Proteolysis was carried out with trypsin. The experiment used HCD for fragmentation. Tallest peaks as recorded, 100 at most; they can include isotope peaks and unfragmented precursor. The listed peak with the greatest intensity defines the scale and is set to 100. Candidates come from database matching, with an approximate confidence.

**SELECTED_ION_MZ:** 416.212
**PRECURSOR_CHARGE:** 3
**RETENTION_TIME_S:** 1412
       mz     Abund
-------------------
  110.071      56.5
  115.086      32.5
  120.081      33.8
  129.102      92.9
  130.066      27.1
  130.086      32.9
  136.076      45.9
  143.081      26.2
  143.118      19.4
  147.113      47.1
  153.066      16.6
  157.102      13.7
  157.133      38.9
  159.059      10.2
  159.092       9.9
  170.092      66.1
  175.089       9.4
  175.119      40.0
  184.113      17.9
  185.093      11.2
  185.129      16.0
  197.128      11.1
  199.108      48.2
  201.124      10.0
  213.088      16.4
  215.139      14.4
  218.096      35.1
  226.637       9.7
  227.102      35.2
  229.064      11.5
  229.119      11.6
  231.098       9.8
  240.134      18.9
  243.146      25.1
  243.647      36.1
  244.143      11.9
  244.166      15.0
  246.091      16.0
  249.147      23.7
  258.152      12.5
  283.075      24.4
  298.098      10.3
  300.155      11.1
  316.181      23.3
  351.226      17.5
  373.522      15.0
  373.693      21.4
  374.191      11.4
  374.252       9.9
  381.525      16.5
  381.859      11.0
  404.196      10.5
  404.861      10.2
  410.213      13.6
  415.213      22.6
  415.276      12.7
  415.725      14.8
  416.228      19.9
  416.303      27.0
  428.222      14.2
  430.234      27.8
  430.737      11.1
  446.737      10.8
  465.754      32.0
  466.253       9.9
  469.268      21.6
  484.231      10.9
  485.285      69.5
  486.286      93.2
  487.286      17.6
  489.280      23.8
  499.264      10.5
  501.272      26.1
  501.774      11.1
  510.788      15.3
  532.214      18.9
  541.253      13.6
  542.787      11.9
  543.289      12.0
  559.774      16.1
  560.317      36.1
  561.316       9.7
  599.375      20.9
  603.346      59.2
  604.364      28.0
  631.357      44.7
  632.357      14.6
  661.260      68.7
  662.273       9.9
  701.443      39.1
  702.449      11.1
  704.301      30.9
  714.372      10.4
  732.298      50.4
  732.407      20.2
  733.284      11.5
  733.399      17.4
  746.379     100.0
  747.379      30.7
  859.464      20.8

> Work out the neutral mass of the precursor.
Applying (m/z − 1.00728) × 3 yields 1245.614 Da.

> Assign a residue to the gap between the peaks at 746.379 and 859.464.
Between the peaks lies a gap of 113.085, matching leucine or isoleucine (L/I), for which the residue mass is 113.084.

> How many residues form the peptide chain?
12 residues in total.

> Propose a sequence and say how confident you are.
NMAALDAADRAK (99%)

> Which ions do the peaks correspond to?
129.10 → y_1-H2O
130.09 → y_1-NH3
147.11 → y_1
201.12 → y_2-NH3
218.10 → a_2
229.06 → b_2-NH3
246.09 → b_2
300.16 → internal-ALD
316.18 → y_6²⁺
373.69 → y_7²⁺
374.19 → y_7²⁺ M+1
374.25 → y_3
410.21 → precursor-H2O³⁺
430.23 → y_8²⁺
430.74 → y_8²⁺ M+1
465.75 → y_9²⁺
466.25 → y_9²⁺ M+1
489.28 → y_4
501.27 → y_10²⁺
501.77 → y_10²⁺ M+1
543.29 → y_5-NH3
560.32 → y_5
561.32 → y_5 M+1
631.36 → y_6
632.36 → y_6 M+1
746.38 → y_7
747.38 → y_7 M+1
859.46 → y_8

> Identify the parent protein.
CDP-diacylglycerol--inositol 3-phosphatidyltransferase (CDIPT, O14735, Homo sapiens), residues 200 to 211 (other genes whose proteins hold it: 1).

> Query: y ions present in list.
y1, y3, y4, y5, y6, y7, y8, y9 and y10.